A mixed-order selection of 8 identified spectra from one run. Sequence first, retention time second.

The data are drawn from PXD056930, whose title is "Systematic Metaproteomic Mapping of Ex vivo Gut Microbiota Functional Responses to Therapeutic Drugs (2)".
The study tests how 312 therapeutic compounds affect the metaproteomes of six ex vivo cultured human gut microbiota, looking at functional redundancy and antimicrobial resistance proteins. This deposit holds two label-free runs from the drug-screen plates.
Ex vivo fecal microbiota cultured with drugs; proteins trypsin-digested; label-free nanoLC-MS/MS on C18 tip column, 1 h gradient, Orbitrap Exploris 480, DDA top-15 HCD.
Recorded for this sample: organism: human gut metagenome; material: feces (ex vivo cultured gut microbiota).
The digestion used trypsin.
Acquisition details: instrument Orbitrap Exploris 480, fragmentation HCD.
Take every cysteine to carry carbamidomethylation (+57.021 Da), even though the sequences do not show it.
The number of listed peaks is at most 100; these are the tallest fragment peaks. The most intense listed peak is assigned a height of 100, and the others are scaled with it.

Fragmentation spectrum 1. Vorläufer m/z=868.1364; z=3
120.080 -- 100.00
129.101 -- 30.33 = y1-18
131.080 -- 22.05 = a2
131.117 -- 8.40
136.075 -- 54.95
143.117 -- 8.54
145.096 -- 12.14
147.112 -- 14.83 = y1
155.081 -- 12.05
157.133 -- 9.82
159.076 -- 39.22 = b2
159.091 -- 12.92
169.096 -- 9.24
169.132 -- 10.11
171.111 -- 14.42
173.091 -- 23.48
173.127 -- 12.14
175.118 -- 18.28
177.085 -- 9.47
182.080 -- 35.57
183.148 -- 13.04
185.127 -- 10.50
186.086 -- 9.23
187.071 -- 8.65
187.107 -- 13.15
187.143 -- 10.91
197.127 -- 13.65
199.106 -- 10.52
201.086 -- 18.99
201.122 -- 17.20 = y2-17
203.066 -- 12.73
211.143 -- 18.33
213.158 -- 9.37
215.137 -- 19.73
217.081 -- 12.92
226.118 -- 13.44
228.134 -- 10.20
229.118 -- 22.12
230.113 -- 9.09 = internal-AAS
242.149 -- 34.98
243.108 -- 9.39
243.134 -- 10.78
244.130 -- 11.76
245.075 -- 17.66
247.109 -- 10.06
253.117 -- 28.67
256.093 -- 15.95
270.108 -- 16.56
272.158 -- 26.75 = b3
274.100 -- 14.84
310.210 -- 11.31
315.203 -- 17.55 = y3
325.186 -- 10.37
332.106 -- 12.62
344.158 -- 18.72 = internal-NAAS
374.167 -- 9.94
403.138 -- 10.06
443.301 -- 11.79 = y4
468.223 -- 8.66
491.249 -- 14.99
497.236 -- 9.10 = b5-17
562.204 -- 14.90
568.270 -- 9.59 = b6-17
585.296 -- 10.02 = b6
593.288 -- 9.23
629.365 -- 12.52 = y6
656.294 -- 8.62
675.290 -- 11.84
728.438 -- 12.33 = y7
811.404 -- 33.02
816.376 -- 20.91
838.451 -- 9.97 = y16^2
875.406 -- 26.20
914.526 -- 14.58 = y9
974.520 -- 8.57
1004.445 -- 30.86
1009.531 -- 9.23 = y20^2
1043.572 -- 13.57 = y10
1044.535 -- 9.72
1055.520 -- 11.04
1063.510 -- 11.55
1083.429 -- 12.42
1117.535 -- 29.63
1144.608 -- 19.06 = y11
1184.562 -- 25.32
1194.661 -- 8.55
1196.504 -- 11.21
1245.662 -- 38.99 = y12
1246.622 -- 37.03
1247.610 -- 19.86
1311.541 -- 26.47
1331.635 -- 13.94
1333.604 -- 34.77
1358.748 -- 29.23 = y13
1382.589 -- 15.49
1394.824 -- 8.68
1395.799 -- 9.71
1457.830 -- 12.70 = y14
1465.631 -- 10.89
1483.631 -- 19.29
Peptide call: SALQNAASIAAM[Oxidation]VLTTESVVADKPAK [highly likely, 90%]
Elution time: 55.3 minutes

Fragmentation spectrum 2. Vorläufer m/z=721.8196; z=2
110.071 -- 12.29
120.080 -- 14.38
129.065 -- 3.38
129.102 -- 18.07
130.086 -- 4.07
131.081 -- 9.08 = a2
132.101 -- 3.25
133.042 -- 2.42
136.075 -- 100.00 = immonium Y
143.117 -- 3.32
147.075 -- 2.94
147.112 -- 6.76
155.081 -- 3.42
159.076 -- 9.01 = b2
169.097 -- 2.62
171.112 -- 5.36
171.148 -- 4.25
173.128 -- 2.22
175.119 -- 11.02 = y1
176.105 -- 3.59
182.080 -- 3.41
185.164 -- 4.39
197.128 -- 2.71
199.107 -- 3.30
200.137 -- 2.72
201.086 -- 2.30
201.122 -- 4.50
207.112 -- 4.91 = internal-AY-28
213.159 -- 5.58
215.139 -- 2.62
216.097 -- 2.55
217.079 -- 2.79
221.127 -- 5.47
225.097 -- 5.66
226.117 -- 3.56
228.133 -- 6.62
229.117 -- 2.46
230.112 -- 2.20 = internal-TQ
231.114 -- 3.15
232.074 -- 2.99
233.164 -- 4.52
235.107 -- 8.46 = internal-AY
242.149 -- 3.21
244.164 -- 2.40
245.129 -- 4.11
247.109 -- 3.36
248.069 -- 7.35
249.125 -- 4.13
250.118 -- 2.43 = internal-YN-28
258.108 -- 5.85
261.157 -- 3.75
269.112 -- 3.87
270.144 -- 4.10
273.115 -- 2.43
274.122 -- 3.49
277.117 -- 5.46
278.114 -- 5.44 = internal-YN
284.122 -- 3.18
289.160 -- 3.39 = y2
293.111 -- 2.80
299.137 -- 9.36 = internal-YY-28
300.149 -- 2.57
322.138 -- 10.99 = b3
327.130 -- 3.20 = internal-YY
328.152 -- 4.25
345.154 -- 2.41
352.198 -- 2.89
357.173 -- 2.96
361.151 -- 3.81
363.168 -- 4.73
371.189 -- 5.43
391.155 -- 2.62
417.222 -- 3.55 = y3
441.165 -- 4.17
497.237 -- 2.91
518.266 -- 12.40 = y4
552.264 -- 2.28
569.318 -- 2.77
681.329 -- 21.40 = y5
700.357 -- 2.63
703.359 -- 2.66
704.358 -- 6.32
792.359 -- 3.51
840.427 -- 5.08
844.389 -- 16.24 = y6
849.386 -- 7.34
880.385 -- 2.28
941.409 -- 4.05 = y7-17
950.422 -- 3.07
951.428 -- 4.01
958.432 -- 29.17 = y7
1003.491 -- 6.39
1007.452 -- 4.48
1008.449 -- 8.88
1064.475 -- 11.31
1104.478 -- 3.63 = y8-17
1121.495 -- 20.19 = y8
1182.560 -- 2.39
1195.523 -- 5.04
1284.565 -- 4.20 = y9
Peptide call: SAYYNYYTQNR [almost certain, 99%]
Elution time: 25.5 minutes

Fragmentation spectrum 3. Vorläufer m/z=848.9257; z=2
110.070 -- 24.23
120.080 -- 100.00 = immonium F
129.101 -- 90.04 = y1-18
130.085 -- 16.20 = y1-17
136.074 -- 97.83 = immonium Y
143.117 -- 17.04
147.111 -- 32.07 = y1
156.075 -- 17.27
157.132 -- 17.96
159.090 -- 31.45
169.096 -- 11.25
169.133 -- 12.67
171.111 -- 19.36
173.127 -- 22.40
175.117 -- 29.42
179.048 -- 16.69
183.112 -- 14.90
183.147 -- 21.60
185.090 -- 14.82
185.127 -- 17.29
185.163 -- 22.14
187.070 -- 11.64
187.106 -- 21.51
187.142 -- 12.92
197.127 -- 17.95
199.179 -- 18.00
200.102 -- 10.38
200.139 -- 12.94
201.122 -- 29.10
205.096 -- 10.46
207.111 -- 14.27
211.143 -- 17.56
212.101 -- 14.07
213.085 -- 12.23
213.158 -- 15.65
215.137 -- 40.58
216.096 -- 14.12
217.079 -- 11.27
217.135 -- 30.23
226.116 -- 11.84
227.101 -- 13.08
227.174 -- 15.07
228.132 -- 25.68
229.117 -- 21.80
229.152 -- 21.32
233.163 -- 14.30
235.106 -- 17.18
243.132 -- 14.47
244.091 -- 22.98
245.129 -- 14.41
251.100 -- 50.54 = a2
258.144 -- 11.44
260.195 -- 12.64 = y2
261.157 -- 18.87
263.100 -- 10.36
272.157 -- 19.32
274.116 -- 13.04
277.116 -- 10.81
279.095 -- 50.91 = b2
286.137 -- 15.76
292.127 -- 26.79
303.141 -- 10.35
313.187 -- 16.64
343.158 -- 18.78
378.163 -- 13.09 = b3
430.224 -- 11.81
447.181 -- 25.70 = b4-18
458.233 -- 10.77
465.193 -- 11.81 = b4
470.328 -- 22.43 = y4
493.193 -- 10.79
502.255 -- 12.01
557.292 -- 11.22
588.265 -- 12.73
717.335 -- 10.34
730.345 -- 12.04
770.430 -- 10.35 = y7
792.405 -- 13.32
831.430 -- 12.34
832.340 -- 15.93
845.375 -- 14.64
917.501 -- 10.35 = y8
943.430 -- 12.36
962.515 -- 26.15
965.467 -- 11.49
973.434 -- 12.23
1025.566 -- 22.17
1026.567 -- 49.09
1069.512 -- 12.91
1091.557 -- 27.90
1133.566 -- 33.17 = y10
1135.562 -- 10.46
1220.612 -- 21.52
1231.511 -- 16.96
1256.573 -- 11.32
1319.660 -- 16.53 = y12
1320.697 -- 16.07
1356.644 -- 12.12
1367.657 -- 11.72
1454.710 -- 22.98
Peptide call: DYVSVSEFEGNPILK [almost certain, 99%]
Elution time: 44.9 minutes

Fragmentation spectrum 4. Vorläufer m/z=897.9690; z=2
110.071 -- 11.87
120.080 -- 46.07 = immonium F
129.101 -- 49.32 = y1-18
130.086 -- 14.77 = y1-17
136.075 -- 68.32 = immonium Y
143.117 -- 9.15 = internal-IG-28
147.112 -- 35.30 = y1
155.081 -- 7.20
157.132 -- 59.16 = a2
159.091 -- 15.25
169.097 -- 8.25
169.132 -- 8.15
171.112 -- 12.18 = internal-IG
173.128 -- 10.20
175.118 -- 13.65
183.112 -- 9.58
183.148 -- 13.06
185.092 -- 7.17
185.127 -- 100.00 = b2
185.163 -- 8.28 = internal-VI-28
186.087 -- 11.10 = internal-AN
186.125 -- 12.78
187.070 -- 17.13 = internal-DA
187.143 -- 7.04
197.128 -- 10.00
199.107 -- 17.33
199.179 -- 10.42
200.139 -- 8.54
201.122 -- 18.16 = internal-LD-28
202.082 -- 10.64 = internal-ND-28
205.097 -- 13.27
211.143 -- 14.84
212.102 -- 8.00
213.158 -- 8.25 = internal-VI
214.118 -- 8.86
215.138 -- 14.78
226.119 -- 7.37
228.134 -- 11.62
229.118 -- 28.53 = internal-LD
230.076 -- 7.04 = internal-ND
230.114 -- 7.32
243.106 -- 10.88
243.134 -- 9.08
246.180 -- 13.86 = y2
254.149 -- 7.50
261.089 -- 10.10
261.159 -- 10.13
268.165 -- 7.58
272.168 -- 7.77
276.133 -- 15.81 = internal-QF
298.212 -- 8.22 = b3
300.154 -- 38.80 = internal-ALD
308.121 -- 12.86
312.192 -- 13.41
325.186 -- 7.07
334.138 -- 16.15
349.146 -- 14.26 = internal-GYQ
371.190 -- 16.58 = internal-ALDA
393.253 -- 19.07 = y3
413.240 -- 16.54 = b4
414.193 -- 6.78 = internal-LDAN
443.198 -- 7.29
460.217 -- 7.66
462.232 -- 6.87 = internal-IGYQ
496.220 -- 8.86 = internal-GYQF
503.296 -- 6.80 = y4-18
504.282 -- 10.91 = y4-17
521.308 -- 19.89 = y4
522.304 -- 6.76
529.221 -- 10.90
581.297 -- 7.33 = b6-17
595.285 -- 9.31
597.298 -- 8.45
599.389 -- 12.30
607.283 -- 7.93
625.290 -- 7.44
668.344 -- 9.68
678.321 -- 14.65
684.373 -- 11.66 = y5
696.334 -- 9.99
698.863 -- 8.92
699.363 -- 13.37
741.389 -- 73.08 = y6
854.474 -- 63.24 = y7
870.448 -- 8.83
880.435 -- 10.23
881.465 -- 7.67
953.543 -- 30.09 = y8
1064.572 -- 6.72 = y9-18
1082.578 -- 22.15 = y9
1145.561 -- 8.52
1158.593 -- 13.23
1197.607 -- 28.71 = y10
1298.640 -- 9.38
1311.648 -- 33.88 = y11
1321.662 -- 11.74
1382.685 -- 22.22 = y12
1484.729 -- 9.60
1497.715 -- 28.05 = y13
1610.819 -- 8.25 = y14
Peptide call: LALDANDEVIGYQFVK [almost certain, 99%]
Elution time: 45.5 minutes

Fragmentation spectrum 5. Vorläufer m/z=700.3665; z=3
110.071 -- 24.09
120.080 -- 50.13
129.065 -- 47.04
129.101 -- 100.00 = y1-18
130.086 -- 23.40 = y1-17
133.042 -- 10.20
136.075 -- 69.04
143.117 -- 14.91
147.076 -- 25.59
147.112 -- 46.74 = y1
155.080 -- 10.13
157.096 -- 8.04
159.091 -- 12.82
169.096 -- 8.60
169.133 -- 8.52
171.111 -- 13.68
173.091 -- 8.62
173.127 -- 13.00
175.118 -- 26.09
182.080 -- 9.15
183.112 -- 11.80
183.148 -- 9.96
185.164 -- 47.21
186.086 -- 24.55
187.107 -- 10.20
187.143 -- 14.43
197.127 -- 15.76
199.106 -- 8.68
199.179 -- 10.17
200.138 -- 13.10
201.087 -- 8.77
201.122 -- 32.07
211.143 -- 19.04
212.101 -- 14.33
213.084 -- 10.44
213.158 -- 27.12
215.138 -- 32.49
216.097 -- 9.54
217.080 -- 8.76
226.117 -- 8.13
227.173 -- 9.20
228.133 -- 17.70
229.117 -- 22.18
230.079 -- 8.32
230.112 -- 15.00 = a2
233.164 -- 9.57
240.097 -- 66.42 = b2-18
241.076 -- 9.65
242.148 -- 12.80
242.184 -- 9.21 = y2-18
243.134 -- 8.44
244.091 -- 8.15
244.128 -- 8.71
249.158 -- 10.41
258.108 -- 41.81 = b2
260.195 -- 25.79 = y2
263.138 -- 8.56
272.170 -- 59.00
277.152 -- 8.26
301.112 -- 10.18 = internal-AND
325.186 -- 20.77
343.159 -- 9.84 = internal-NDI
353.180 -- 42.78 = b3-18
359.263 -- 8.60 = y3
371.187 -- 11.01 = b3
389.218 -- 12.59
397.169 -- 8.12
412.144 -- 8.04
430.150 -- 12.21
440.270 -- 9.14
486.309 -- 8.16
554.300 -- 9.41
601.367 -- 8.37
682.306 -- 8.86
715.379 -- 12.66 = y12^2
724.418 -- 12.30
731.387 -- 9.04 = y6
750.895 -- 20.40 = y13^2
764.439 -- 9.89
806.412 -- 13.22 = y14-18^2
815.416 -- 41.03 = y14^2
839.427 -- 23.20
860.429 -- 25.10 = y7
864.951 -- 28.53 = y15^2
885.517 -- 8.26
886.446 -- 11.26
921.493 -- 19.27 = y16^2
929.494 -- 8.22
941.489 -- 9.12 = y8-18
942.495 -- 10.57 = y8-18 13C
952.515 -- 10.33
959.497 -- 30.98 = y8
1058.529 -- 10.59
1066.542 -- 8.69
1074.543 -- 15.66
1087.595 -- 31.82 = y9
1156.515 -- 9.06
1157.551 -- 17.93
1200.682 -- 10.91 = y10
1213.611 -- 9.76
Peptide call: EQLVEANDIKVEQEDVLK [almost certain, 99%]
Elution time: 34.3 minutes

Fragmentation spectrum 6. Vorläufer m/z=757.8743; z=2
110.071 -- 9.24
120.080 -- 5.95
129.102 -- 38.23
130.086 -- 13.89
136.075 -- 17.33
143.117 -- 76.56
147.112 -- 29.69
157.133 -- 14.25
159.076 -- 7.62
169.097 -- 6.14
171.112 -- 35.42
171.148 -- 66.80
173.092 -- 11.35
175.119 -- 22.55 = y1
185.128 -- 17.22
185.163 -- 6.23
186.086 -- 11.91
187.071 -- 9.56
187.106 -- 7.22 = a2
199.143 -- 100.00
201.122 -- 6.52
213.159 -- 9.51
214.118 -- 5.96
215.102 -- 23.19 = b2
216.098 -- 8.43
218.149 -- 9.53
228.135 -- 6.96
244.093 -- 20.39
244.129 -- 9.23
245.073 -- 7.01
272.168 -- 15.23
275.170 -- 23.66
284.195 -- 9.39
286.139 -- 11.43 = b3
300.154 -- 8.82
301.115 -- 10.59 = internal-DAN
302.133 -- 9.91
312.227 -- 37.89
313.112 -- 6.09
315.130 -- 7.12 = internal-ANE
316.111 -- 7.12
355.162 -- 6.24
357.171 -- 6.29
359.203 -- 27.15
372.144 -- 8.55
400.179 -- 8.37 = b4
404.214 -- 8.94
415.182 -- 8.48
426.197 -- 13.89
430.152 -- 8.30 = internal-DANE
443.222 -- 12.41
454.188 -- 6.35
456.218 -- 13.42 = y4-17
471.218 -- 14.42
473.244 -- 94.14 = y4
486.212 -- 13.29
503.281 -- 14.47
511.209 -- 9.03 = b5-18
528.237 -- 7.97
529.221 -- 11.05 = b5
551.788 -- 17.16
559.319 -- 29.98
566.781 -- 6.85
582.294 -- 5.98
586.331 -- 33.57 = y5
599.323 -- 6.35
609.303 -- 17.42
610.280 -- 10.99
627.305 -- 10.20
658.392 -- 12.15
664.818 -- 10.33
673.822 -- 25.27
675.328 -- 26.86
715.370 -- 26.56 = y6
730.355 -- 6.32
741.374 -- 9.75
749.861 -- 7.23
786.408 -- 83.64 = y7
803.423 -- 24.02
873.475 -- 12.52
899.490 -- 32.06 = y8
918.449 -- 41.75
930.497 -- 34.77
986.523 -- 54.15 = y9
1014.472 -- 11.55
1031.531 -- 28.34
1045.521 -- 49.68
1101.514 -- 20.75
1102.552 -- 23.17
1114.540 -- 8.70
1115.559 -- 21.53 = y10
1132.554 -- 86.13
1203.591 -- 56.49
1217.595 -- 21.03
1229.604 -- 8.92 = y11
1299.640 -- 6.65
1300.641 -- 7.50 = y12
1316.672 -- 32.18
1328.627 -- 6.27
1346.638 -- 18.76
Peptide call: VDANESIAEIPSNR [almost certain, 99%]
Elution time: 25.5 minutes

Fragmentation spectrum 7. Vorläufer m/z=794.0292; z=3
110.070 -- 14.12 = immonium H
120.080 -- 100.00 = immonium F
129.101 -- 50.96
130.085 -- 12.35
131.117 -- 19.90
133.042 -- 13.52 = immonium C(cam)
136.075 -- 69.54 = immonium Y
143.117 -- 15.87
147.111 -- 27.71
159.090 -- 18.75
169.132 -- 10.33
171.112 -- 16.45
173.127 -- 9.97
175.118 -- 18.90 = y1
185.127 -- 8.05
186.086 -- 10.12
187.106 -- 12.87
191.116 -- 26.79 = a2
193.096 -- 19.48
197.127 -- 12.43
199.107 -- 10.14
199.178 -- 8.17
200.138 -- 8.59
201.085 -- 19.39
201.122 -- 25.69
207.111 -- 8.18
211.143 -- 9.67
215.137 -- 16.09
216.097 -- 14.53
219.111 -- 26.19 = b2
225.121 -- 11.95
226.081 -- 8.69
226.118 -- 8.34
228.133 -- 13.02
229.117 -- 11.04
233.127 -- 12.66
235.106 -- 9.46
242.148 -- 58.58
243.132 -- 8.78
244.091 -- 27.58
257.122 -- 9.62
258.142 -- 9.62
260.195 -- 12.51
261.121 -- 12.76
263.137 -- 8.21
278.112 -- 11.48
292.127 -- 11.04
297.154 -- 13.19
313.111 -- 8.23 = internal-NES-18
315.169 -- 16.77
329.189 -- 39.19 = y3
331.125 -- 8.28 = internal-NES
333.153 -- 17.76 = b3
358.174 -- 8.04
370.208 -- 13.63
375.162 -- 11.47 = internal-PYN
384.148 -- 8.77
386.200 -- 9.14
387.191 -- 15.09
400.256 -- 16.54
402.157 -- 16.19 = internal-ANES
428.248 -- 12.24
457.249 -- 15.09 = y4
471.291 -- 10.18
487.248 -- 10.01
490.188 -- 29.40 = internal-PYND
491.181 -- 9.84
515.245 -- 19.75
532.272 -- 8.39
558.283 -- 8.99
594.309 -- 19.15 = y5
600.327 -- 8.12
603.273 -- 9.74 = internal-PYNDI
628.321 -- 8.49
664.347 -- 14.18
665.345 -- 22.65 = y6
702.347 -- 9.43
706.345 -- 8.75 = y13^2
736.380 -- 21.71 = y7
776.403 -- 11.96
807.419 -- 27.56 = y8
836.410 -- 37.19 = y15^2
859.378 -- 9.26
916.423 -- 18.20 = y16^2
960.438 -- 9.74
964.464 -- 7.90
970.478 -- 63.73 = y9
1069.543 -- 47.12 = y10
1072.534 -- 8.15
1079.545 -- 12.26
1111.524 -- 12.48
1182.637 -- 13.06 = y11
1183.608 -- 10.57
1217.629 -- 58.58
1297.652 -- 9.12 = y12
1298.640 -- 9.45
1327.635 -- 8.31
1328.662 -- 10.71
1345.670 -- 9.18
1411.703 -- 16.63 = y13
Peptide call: FANESCPYNDIVYAAAHQPGR [almost certain, 99%]
Elution time: 40.0 minutes

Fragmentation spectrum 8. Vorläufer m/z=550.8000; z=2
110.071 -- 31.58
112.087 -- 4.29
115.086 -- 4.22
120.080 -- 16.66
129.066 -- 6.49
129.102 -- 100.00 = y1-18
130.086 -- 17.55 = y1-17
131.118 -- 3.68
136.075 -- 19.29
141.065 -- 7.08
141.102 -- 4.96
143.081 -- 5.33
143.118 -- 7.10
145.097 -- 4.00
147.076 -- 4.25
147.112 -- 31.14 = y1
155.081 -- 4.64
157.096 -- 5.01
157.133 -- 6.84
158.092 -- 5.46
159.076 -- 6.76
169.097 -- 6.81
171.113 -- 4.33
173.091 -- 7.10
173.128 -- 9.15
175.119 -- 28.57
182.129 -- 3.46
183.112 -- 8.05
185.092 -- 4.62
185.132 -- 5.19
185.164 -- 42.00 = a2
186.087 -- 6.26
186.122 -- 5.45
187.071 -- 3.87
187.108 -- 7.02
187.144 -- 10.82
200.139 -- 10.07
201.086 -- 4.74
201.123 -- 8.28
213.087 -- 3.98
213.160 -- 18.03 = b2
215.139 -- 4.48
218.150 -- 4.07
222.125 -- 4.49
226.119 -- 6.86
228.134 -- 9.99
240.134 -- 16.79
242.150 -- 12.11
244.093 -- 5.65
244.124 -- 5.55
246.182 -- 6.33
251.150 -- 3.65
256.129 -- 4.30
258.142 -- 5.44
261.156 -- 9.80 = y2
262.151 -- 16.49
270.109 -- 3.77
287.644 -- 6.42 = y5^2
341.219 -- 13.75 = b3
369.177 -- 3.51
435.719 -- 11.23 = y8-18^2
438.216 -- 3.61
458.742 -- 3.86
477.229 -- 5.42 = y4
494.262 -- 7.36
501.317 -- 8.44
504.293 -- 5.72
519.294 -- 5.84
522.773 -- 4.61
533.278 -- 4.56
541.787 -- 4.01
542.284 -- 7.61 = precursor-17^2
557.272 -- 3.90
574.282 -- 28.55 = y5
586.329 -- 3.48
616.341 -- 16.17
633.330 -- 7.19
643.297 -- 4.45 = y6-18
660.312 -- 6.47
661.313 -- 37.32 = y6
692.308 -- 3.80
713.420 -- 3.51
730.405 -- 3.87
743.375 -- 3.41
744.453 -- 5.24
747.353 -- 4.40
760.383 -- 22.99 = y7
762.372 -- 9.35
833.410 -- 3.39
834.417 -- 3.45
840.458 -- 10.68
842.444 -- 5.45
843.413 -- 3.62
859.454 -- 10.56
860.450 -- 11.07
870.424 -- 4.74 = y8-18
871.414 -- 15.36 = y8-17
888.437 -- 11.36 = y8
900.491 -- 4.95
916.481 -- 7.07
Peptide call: VLQVSPSENK [almost certain, 99%]
Elution time: 14.9 minutes